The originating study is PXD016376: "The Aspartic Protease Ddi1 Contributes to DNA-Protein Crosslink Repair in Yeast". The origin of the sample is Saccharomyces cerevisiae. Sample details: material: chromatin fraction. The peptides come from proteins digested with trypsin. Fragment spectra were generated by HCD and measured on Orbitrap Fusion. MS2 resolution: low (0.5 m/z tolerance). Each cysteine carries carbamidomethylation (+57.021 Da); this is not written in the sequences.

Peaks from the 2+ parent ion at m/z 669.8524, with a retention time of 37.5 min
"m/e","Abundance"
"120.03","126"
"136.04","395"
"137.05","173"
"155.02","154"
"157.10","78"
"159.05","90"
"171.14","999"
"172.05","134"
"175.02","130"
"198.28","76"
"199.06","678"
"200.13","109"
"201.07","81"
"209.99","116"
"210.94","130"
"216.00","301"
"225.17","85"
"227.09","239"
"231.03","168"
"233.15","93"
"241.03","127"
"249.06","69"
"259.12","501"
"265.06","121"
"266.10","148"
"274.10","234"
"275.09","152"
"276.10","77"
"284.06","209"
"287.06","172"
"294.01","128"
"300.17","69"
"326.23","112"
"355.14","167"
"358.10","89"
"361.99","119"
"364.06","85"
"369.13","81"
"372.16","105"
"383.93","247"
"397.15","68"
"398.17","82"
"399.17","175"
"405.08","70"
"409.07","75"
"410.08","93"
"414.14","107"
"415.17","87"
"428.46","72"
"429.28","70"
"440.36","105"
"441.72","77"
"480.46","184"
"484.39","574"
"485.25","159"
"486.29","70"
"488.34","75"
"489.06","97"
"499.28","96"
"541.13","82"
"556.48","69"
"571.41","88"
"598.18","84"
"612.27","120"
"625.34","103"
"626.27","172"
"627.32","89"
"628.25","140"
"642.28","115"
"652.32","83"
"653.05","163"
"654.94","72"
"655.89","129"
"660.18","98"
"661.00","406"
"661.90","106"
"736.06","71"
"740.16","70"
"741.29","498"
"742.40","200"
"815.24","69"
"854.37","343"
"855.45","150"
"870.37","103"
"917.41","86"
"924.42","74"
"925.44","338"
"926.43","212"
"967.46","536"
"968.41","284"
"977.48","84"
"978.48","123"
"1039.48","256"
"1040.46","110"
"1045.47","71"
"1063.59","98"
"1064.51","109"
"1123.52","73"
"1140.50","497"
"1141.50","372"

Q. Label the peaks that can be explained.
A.
- y(1), 155.02
- y(2), 284.06
- y(3), 399.17
- y(5), 626.27
- y(6), 741.29
- y(7), 854.37
- y(8), 925.44
- y(9), 1039.48
- y(10), 1140.50
- b(2), 199.06
- b(3), 300.17
- b(4), 414.14
- b(5), 485.25
- y(2)-H2O, 266.10
- y(10)-NH3, 1123.52
- b(4)-NH3, 397.15
- a(2), 171.14
- parent-H2O(2+), 661.00
- b(5)+i, 486.29
- y(5)+i, 627.32
- y(6)+i, 742.40
- y(7)+i, 855.45
- y(8)+i, 926.43
- y(9)+i, 1040.46
- y(10)+i, 1141.50

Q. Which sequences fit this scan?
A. VVTNALDNIDEK[+8.0142], high

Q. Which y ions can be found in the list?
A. y1, y2, y3, y5, y6, y7, y8, y9 and y10.

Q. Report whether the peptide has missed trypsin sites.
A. Missed cleavages: none.

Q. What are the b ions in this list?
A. b2, b3, b4 and b5.